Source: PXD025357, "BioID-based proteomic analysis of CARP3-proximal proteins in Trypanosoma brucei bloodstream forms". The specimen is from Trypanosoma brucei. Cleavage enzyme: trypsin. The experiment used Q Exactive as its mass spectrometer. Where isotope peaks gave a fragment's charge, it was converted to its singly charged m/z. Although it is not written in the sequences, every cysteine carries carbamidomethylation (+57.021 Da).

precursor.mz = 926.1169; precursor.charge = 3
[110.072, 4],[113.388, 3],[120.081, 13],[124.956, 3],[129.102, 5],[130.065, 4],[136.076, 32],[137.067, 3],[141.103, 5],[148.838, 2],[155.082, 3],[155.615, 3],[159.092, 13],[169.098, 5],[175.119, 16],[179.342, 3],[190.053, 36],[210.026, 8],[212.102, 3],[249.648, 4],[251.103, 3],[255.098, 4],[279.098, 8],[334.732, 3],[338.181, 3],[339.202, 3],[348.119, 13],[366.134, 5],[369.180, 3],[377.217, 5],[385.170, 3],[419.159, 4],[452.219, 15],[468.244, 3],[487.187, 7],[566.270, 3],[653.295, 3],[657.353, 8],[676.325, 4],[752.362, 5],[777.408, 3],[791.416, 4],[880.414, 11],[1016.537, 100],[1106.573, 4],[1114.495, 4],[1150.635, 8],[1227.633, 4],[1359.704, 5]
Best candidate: [+42.0106]-M[+15.9949]EPAAETINVASNSSSLPQLETATTR 90%
Precursor error: +2.0 ppm | Cleavages seen: 7 of 25 | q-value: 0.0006 | Protein: Flagellar protofilament ribbon protein, putative (Tb08.4A8.250, Q57UY7)
Annotation:
[110.072, 4] (unassigned),[113.388, 3] (unassigned),[120.081, 13] (unassigned),[124.956, 3] (unassigned),[129.102, 5] (unassigned),[130.065, 4] (unassigned),[136.076, 32] (unassigned),[137.067, 3] (unassigned),[141.103, 5] (internal PA-CO),[148.838, 2] (unassigned),[155.082, 3] (unassigned),[155.615, 3] (unassigned),[159.092, 13] (unassigned),[169.098, 5] (internal PA),[175.119, 16] (y1),[179.342, 3] (unassigned),[190.053, 36] (b1),[210.026, 8] (unassigned),[212.102, 3] (unassigned),[249.648, 4] (unassigned),[251.103, 3] (unassigned),[255.098, 4] (b2-CH4SO),[279.098, 8] (unassigned),[334.732, 3] (unassigned),[338.181, 3] (unassigned),[339.202, 3] (internal LPQ),[348.119, 13] (unassigned),[366.134, 5] (unassigned),[369.180, 3] (internal EPAA),[377.217, 5] (y3),[385.170, 3] (unassigned),[419.159, 4] (unassigned),[452.219, 15] (unassigned),[468.244, 3] (internal PQLE),[487.187, 7] (b4),[566.270, 3] (unassigned),[653.295, 3] (unassigned),[657.353, 8] (unassigned),[676.325, 4] (unassigned),[752.362, 5] (unassigned),[777.408, 3] (unassigned),[791.416, 4] (y7),[880.414, 11] (unassigned),[1016.537, 100] (y9),[1106.573, 4] (unassigned),[1114.495, 4] (b10),[1150.635, 8] (unassigned),[1227.633, 4] (unassigned),[1359.704, 5] (unassigned)